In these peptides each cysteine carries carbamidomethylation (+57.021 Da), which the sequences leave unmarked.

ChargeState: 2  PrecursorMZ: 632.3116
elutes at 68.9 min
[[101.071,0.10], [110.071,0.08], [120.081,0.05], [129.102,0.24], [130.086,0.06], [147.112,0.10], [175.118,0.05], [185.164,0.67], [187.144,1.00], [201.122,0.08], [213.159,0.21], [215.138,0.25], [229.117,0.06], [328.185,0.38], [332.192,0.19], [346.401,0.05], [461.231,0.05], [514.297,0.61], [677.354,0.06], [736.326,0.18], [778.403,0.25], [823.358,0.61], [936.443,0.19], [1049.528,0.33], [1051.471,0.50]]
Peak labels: [(101.071, "Imm-Q"), (129.102, "y1-H2O"), (130.086, "y1-NH3"), (147.112, "y1"), (185.164, "a2"), (201.122, "internal IS"), (213.159, "b2"), (229.117, "internal ID"), (328.185, "b3"), (332.192, "y3"), (461.231, "y4"), (736.326, "y7"), (823.358, "y8"), (936.443, "y9"), (1051.471, "y10")]
Matches: {"VIDISGSMEGQK": "fairly confident, 90%"}
Mods: none | Mass error: -7.1 ppm | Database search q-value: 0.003 | Neutral mass: 1262.609 Da | Cleavage: one end was not made by the enzyme

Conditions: The proteins had been digested by trypsin. Which instrument? Q Exactive Plus.